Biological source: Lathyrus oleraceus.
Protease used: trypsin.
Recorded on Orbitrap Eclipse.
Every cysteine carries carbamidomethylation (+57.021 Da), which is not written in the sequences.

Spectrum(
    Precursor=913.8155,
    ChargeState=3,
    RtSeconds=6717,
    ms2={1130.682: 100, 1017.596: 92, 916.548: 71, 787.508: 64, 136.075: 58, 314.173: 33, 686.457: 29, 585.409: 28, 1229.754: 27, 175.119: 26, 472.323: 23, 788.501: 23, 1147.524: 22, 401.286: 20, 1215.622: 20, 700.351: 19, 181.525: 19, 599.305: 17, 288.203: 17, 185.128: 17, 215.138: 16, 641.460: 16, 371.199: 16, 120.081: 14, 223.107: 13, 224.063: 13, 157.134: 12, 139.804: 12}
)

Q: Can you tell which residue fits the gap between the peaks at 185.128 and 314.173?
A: The observed gap, 129.045, agrees with the residue mass of glutamate (E), 129.043.

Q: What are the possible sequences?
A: IAEVADTSSSEGLSYVLTETTLALLR
Conf.: near certain

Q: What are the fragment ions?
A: 136.08 -> Imm-Y; 157.13 -> a2; 175.12 -> y1; 185.13 -> b2; 215.14 -> int. LT; 288.20 -> y2; 314.17 -> b3; 401.29 -> y3; 472.32 -> y4; 585.41 -> y5; 599.31 -> b6; 686.46 -> y6; 700.35 -> b7; 787.51 -> y7; 916.55 -> y8; 1017.60 -> y9; 1130.68 -> y10; 1147.52 -> b12; 1229.75 -> y11

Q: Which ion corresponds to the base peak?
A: The m/z 1130.682 peak is y10, meaning the last 10 residues (LTETTLALLR), charge 1+.